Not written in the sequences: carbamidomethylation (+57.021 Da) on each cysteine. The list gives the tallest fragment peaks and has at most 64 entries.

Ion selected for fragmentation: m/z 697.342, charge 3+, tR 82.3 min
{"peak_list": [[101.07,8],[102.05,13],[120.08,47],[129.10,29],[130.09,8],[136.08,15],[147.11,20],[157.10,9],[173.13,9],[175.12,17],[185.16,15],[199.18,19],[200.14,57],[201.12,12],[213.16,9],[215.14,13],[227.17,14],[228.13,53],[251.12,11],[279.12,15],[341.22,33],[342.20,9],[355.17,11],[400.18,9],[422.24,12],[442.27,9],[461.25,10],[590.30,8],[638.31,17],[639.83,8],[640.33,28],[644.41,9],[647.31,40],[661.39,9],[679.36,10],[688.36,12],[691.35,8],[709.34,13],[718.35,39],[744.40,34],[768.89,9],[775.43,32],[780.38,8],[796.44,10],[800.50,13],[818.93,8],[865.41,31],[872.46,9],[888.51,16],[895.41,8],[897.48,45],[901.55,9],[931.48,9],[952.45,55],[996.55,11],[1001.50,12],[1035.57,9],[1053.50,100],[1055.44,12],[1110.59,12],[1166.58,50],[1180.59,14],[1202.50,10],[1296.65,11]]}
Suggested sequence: HVGMNVAADCFINSAVTGVK, good, 90%
Modifications: only the fixed ones; Formula: C89H144N26O28S2; Explained intensity: 27%; Cleavages seen: 9 of 19; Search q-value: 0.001; Neutral mass: 2089.004 Da; Stretches of unproven order: H1-V6, S14-V19
Peaks accounted for: 120.08 immonium F, 647.31 y12-NH3++, 718.35 y14-NH3++, 775.43 y8, 129.10 y1-H2O, 147.11 y1, 638.31 b6, 888.51 y9, 709.34 b7, 1055.44 b10, 355.17 b7++, 1202.50 b11, 1035.57 y10, 661.39 y7, 780.38 b8, 130.09 y1-NH3, 895.41 b9
Likely interfering peptide: NLLTSFAGESQAR, charge 2, m/z 697.35; its peaks: 175.12 y1, 228.13 b2, 341.22 b3, 442.27 b4, 461.25 y4, 865.41 y8, 952.45 y9, 1053.50 y10, 1166.58 y11

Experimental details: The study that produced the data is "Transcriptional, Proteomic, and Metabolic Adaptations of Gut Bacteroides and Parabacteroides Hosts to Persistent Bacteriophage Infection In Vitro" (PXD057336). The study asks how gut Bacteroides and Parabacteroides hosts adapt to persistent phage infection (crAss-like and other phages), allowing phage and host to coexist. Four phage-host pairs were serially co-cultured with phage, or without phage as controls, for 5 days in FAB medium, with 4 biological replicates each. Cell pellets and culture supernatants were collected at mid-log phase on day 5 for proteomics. Proteins were proteolysed with trypsin. The instrument in this experiment was Orbitrap Exploris 480; ions were fragmented by HCD.